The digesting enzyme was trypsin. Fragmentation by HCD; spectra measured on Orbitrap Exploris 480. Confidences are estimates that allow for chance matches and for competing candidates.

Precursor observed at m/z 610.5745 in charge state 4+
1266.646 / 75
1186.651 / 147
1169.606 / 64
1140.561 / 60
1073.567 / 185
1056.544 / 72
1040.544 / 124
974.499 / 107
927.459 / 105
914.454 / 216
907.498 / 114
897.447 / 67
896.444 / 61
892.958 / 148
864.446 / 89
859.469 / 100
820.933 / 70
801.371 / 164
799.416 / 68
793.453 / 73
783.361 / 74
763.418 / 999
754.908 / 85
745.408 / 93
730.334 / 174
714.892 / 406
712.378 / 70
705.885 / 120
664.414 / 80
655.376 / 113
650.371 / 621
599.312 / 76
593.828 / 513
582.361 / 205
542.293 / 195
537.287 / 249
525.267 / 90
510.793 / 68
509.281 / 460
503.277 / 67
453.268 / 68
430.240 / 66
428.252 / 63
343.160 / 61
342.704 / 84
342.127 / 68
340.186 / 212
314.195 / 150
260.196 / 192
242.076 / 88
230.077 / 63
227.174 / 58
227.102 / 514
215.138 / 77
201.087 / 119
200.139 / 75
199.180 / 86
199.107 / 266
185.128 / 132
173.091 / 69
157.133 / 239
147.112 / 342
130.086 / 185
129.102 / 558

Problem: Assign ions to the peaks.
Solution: 129.10 [y1-H2O], 130.09 [y1-NH3], 147.11 [y1], 157.13 [a2], 185.13 [b2], 199.11 [internal-PE-CO], 199.18 [internal-II-CO], 200.14 [internal-AK], 227.10 [internal-PE], 227.17 [internal-II], 230.08 [internal-DN], 260.20 [y2], 340.19 [internal-PEI], 342.13 [internal-DPE], 343.16 [internal-DNL], 428.25 [b4], 430.24 [y7++], 453.27 [internal-PEII], 509.28 [y13+++], 525.27 [b5-NH3], 537.29 [y9++], 542.29 [b5], 593.83 [y10++], 650.37 [y11++], 655.38 [b6], 705.89 [y12-H2O++], 714.89 [y12++], 754.91 [y13-NH3++], 763.42 [y13++], 820.93 [y14++], 859.47 [y7], 864.45 [y15++], 892.96 [y16++], 896.44 [b9-H2O], 897.45 [b9-H2O M+1], 914.45 [b9], 974.50 [y8], 1056.54 [y9-NH3], 1073.57 [y9], 1186.65 [y10]

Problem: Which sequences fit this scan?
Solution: LAKDNLGSDPEIIVDRNNSQLK
Conf.: 99%
Other possibilities: none